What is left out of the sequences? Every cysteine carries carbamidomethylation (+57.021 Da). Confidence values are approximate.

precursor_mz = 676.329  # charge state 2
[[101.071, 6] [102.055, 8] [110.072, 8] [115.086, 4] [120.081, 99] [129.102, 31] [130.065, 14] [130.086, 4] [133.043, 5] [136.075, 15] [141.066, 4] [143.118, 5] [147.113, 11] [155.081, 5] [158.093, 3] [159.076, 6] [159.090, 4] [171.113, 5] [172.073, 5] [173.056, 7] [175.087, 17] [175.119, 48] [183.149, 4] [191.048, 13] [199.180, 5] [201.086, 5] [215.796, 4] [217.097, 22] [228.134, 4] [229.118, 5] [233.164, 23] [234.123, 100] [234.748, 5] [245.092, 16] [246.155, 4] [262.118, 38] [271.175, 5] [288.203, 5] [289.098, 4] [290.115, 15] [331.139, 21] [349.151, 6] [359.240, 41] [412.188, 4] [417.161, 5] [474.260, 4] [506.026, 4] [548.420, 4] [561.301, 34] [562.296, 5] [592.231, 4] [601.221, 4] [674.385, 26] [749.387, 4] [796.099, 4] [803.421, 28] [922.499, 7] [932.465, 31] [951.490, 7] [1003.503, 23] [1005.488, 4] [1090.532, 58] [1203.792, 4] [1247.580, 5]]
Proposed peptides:
* NFSAEEISDAIR, 0.99
Mods: none
Elemental formula: C57H90N16O22
Cleavages seen: 10 of 11
Protein: Cytoplasmic dynein 1 heavy chain 1 (DYNC1H1, Q14204)
Protein positions: 3353-3364
Order not shown by the fragments: N1-F2
Ions assigned:
* 175.119 = y1 +R
* 288.203 = y2 +I
* 359.240 = y3 +A
* 474.260 = y4 +D
* 561.301 = y5 +S
* 674.385 = y6 +I
* 803.421 = y7 +E
* 932.465 = y8 +E
* 1003.503 = y9 +A
* 1090.532 = y10 +S
* 262.118 = b2 +NF
* 349.151 = b3 +S
* 158.093 = y1-NH3
* 271.175 = y2-NH3
* 245.092 = b2-NH3
* 331.139 = b3-H2O
* 234.123 = a2
* 141.066 = int SA-H2O
* 159.076 = int SA
* 201.086 = int AE
* 417.161 = int SAEE
* 102.055 = E immonium
* 120.081 = F immonium

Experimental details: The biological material was derived from Homo sapiens. Sample conditions: material: lung tissue; clinical group: lung squamous cell carcinoma tumor; method: label-free LC-MS/MS, Q Exactive, basic reversed-phase fractionation; fraction: bRPLC fraction 09. Fragmented using HCD.